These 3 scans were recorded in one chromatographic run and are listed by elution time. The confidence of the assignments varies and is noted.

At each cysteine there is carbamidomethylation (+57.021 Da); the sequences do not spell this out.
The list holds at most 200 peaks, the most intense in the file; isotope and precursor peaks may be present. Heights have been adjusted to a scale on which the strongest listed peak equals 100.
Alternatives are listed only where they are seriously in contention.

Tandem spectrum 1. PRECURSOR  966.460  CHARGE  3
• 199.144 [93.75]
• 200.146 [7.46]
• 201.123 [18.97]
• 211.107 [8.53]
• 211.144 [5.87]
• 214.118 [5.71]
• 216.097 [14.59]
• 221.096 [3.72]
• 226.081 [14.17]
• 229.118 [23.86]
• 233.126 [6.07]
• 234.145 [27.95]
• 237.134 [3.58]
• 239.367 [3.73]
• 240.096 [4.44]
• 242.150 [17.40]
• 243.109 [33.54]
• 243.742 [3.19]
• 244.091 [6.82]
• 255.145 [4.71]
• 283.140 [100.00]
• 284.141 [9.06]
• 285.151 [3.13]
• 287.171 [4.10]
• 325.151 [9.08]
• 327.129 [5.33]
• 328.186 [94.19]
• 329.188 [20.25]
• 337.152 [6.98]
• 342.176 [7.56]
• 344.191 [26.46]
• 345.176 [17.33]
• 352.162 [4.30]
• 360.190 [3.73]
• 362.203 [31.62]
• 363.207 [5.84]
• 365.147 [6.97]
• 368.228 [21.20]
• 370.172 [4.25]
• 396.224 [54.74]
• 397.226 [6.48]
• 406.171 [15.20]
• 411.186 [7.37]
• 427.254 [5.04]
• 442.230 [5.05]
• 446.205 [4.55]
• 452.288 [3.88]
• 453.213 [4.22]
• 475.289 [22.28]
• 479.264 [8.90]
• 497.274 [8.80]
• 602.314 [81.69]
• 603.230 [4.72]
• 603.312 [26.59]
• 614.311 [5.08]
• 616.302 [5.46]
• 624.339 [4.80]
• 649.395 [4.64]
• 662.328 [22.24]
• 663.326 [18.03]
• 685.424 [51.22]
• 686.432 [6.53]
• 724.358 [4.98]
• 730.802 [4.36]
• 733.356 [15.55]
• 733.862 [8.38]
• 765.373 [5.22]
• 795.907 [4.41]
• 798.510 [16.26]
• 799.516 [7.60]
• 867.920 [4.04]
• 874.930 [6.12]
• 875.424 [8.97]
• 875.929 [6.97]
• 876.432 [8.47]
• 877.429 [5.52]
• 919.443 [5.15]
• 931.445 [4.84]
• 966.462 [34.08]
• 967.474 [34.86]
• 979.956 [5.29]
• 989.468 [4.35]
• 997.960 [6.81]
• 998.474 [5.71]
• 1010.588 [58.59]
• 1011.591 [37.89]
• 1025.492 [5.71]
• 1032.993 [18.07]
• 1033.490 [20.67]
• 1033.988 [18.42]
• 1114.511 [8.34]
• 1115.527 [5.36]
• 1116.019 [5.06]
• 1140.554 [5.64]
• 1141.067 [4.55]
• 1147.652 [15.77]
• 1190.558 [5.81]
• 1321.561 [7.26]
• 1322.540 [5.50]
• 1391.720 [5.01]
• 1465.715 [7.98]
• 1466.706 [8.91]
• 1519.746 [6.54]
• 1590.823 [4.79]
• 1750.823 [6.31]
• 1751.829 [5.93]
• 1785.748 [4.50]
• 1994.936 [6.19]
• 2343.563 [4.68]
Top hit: VVEVN(deam)QYANECAEENHPDLPLIQSK, probability 50%; else VVEVNQ(deam)YANECAEENHPDLPLIQSK, probability 35%; else VVEVNQYAN(deam)ECAEENHPDLPLIQSK, probability 10%
The fragments leave the site open.
Source protein: Spectrin alpha chain, erythrocytic 1 (SPTA1, P02549); Location: 214-238; Precursor neutral mass: 2896.358 Da
Labelled peaks, taking the likeliest candidate:
m/z 199.144: b2
m/z 200.146: b2 isotope
m/z 201.123: VE-CO internal
m/z 211.107: VE-H2O internal
m/z 211.144: LP internal
m/z 216.097: QS internal
m/z 229.118: VE internal
m/z 234.145: y2
m/z 242.150: IQ internal
m/z 244.091: N(deam)Q internal
m/z 328.186: b3
m/z 329.188: b3 isotope
m/z 344.191: y3-H2O
m/z 345.176: y3-NH3
m/z 362.203: y3
m/z 363.207: y3 isotope
m/z 427.254: b4
m/z 452.288: PLIQ internal
m/z 475.289: y4
m/z 649.395: PDLPLI internal
m/z 685.424: y6
m/z 686.432: y6 isotope
m/z 795.907: y14^2
m/z 798.510: y7
m/z 799.516: y7 isotope
m/z 931.445: y16-H2O^2
m/z 966.462: parent^3
m/z 1010.588: y9
m/z 1011.591: y9 isotope
m/z 1032.993: y18^2
m/z 1033.490: y18^2 isotope
m/z 1033.988: y18^2 2nd isotope
m/z 1114.511: y19^2
m/z 1147.652: y10
m/z 1590.823: y14
m/z 1750.823: y15
m/z 1751.829: y15 isotope

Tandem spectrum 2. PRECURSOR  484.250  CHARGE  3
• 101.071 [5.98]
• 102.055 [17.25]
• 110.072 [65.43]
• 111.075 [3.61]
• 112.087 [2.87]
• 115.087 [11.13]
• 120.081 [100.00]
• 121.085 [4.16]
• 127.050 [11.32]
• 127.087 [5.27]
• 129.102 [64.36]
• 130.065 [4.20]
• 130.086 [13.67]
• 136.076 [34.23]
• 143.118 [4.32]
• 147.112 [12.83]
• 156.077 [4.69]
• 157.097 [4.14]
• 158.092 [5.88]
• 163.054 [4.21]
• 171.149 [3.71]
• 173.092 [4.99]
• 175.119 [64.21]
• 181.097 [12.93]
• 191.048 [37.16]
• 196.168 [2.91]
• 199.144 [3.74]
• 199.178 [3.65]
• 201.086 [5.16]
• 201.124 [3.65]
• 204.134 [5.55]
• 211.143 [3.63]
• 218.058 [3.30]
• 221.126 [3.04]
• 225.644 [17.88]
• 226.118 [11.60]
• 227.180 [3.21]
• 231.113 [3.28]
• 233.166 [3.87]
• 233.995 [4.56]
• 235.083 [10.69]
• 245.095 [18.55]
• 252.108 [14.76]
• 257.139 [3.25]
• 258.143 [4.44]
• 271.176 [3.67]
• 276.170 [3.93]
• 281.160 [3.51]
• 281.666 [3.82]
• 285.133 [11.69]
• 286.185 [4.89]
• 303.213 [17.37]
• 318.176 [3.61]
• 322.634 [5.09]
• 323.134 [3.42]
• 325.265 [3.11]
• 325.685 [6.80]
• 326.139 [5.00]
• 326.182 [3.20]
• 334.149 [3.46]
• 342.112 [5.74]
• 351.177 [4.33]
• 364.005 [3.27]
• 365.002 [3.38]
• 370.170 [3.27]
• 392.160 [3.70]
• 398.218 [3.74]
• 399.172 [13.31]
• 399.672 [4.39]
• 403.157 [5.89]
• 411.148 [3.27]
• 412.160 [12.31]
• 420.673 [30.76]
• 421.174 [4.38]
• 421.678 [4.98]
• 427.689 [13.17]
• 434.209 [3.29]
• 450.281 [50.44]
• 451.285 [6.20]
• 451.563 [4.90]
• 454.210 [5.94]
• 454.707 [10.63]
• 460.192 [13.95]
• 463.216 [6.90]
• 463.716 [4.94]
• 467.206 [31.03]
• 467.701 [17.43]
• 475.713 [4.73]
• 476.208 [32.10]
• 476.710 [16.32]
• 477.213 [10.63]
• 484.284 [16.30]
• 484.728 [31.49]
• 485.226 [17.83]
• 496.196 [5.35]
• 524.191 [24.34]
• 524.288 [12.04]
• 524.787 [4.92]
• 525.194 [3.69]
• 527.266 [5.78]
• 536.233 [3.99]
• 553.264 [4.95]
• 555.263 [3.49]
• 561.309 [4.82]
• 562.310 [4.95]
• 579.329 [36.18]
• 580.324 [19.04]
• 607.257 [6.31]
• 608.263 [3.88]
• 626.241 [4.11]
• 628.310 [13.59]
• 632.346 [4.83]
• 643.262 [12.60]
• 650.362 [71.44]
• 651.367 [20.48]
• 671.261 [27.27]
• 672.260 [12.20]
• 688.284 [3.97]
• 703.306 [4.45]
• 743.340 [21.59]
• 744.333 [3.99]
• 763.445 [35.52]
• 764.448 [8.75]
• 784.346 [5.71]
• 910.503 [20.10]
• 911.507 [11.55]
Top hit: (carb)-M(ox)VNHFIAEFKR, probability 90%
Mods: carbamylation on the N-terminus and oxidation on M1; Molecular formula: C65H99N19O17S; Calculated monoisotopic mass: 1449.7187 Da; Bonds covered: 9 of 10; Source protein: Heat shock cognate 71 kDa protein (HSPA8, P11142); Location: 237-247; Precursor neutral mass: 1449.728 Da
Labelled peaks:
m/z 102.055: imm(E)
m/z 110.072: imm(H)
m/z 111.075: imm(H) isotope
m/z 112.087: imm(R-NH3)
m/z 120.081: imm(F)
m/z 121.085: imm(F) isotope
m/z 158.092: y1-NH3
m/z 163.054: a1
m/z 173.092: AE-CO internal
m/z 175.119: y1
m/z 191.048: b1
m/z 201.086: AE internal
m/z 225.644: y3^2
m/z 226.118: b2-CH4SO
m/z 252.108: NH internal
m/z 257.139: HF-CO internal
m/z 276.170: FK internal
m/z 281.160: y4-H2O^2
m/z 285.133: HF internal
m/z 286.185: y2-NH3
m/z 303.213: y2
m/z 325.685: y5^2
m/z 351.177: VNH internal
m/z 398.218: HFI internal
m/z 450.281: y3
m/z 451.285: y3 isotope
m/z 524.191: b4-NH3
m/z 524.288: y8^2
m/z 524.787: y8^2 isotope
m/z 525.194: b4-NH3 isotope
m/z 561.309: y4-H2O
m/z 579.329: y4
m/z 632.346: y5-H2O
m/z 650.362: y5
m/z 651.367: y5 isotope
m/z 671.261: b5-NH3
m/z 672.260: b5-NH3 isotope
m/z 688.284: b5
m/z 763.445: y6
m/z 764.448: y6 isotope
m/z 784.346: b6-NH3
m/z 910.503: y7
m/z 911.507: y7 isotope

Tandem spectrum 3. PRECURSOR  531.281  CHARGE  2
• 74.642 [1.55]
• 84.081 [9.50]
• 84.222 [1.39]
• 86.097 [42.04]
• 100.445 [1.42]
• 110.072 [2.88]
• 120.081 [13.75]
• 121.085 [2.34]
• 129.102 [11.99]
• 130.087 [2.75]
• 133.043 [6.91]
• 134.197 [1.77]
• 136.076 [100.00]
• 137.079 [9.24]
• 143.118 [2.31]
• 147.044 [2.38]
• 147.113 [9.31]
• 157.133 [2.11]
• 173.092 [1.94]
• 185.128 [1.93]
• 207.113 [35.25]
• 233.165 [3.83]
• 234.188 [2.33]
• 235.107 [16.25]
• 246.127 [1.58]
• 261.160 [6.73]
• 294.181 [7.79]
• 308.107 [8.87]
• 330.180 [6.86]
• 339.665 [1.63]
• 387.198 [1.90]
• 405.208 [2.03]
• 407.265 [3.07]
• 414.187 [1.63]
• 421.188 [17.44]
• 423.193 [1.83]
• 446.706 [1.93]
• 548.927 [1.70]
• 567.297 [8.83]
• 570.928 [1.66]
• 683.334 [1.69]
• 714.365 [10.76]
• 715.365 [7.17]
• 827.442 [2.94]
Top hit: YAIFCLFK, probability 99%
Mods: only the fixed ones; Molecular formula: C53H76N10O11S; Calculated monoisotopic mass: 1060.5416 Da; Bonds covered: 6 of 7; Source protein: Rhotekin-2 (RTKN2, Q8IZC4); Location: 128-135; Precursor neutral mass: 1060.547 Da
Labelled peaks:
m/z 84.081: imm(K-NH3)
m/z 86.097: imm(L/I)
m/z 120.081: imm(F)
m/z 121.085: imm(F) isotope
m/z 129.102: y1-H2O
m/z 130.087: y1-NH3
m/z 133.043: imm(C(cam))
m/z 136.076: imm(Y)
m/z 137.079: imm(Y) isotope
m/z 147.113: y1
m/z 157.133: AI-CO internal
m/z 185.128: AI internal
m/z 207.113: a2
m/z 233.165: IF-CO internal
m/z 235.107: b2
m/z 261.160: IF internal
m/z 294.181: y2
m/z 308.107: FC internal
m/z 330.180: b3-H2O
m/z 407.265: y3
m/z 421.188: IFC internal
m/z 567.297: y4
m/z 714.365: y5
m/z 715.365: y5 isotope
m/z 827.442: y6

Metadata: organism=Homo sapiens. Recorded for this sample: material: lung tissue; clinical group: adjacent non-tumor lung; method: label-free LC-MS/MS, Q Exactive, basic reversed-phase fractionation; fraction: bRPLC fraction 01. The protease used was trypsin. Fragmentation = HCD.